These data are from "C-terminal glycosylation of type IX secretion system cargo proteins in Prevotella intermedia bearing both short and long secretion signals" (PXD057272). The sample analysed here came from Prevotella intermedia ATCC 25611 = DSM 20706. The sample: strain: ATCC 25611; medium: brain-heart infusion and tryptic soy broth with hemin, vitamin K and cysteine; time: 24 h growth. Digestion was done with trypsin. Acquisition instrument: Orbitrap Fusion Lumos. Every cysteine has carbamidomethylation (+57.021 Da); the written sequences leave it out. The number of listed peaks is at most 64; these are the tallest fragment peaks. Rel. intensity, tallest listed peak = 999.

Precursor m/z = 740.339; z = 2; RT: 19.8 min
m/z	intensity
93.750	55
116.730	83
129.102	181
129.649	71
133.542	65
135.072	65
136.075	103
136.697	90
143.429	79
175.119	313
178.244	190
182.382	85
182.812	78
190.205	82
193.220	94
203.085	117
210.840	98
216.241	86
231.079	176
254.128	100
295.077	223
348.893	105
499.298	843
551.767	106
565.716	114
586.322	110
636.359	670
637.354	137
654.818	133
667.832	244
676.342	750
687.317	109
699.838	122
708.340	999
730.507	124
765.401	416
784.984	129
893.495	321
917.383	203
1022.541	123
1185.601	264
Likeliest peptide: M(ox)M(ox)YEKEHPNIR (confidence 0.99)
Modifications: oxidation on M1 and oxidation on M2
Elemental formula: C62H98N18O20S2
Bond coverage: 7 of 10
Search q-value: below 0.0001
Taxon: Prevotella intermedia
Measured neutral mass: 1478.663 Da
Ions assigned: {"175.119": "y1 +R", "499.298": "y4 +PNI", "636.359": "y5 +H", "765.401": "y6 +E", "893.495": "y7 +K", "1022.541": "y8 +E", "1185.601": "y9 +Y", "295.077": "b2 +M(ox)M(ox)", "231.079": "b2-CH4SO", "917.383": "b7-CH4SO", "708.340": "precursor-CH4SO++", "136.075": "imm Y"}